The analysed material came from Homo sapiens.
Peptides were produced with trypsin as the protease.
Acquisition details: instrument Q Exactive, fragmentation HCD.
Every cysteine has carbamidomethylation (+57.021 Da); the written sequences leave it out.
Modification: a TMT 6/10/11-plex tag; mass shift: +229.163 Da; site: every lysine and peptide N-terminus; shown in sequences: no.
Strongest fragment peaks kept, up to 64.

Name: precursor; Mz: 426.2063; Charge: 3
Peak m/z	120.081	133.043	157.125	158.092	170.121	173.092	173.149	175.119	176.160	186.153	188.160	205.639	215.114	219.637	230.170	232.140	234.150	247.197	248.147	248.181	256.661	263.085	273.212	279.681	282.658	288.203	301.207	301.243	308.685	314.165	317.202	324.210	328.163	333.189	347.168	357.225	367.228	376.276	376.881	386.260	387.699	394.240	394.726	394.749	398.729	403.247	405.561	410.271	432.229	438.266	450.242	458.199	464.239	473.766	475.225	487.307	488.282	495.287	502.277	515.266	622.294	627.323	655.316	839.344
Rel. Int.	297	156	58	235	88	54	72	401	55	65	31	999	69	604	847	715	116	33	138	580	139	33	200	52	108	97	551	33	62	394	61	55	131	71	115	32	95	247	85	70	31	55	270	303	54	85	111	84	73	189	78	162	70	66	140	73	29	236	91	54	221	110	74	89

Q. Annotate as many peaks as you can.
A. 120.081 (imm F); 133.043 (imm C(cam)); 158.092 (y1-NH3); 175.119 (y1); 215.114 (y2-NH3); 219.637 (b2++); 230.170 (tag ion); 232.140 (y2); 248.147 (b3++); 273.212 (a1); 301.207 (b1); 328.163 (b4++); 347.168 (y3); 410.271 (a2); 438.266 (b2); 458.199 (y4-NH3); 475.225 (y4); 495.287 (b3); 622.294 (y5); 627.323 (a4); 655.316 (b4); 839.344 (y7)

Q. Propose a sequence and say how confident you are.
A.
  AHGCFQDGR (0.99)

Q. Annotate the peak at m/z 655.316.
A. Ion b4 is the peak at m/z 655.316: the first 4 residues (AHGC), charge 1+.

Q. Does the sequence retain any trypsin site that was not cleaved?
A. It has none.

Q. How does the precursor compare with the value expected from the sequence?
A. Theory gives m/z 426.2067; the error is then -0.8 ppm.